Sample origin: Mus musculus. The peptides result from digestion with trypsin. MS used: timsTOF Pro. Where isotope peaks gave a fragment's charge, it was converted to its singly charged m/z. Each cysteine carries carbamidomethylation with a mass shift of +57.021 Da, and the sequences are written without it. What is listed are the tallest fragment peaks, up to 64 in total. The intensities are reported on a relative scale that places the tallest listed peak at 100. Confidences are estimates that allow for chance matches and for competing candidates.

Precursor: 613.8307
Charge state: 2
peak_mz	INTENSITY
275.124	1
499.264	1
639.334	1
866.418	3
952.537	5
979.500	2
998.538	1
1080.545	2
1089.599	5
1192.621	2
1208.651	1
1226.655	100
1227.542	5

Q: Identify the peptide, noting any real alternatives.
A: HHK(hib)VYDLTK
Chance of being right: 0.90

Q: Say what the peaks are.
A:
- 275.12: b2
- 639.33: y5
- 866.42: b6
- 952.54: y7
- 979.50: b7
- 1080.55: b8
- 1089.60: y8
- 1226.66: precursor

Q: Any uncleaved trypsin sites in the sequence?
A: It has none.

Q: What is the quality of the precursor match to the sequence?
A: The m/z calculates to 613.8300, so the error is +1.1 ppm.

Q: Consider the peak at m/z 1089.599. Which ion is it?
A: At m/z 1089.599: y8, corresponding to the last 8 residues (HKVYDLTK), charge 1+.